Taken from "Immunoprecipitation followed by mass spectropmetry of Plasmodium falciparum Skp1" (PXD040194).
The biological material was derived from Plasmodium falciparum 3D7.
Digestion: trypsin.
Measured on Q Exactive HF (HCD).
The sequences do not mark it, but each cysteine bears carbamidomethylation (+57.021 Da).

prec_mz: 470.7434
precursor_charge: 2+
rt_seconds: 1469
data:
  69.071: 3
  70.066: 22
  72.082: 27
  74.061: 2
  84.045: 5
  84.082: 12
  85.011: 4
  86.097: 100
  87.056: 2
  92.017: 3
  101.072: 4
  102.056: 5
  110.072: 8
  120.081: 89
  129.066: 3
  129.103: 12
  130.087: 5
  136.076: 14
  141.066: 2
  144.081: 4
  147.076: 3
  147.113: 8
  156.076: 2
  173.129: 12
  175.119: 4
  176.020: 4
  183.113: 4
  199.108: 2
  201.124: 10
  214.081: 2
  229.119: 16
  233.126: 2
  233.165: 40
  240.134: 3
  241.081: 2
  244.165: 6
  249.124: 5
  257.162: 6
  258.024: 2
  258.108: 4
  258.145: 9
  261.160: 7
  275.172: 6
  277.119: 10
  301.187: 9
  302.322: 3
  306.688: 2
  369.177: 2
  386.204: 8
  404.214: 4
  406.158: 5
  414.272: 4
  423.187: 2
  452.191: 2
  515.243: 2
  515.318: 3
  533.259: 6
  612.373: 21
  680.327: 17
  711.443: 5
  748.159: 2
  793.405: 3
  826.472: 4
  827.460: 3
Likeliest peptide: FLFEEQK, probability 0.99
Mods: none | Molecular formula: C45H65N9O13 | Mass error: +2.2 ppm | Source protein: 60S ribosomal protein L34 (PF3D7_0710600, Q8IBY4) | Organism: Plasmodium falciparum | Measured neutral mass: 939.472 Da
Peak labels: 84.045 is imm(E-H2O); 84.082 is imm(K-NH3); 86.097 is imm(L/I); 101.072 is imm(Q); 102.056 is imm(E); 120.081 is imm(F); 129.103 is y1-H2O; 130.087 is y1-NH3; 147.113 is y1; 233.165 is a2; 249.124 is int FE-CO; 257.162 is y2-H2O; 258.108 is int EQ; 258.145 is y2-NH3; 261.160 is b2; 275.172 is y2; 277.119 is int FE; 386.204 is y3-H2O; 404.214 is y3; 406.158 is int FEE; 515.243 is y4-H2O; 533.259 is y4; 680.327 is y5; 793.405 is y6